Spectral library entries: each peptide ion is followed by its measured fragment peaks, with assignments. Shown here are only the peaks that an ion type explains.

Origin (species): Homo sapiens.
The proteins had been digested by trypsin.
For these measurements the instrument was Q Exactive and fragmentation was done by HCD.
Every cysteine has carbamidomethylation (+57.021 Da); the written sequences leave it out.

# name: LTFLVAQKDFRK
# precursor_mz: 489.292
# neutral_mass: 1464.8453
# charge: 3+
Ion m/z	I(rel)	ion
120.082	999	F immonium
626.370	944	y10²⁺
450.284	862	y3
129.103	776	y1-H2O
187.145	747	a2
892.507	722	y7
565.312	586	y4
676.890	577	y11²⁺
496.291	536	y8²⁺
552.832	474	y9²⁺
215.140	411	b2
233.165	403	internal-FL-CO
261.161	355	internal-FL
693.417	349	y5
249.125	348	internal-TF
991.574	317	y8
821.459	303	y6
221.130	291	internal-TF-CO
362.212	282	b3
446.757	267	y7²⁺
152.108	184	y2²⁺
344.202	139	b3-H2O
197.130	137	b2-H2O
360.231	131	internal-FLV
803.455	127	y6-H2O
1104.661	114	y9
//
P(correct): 99%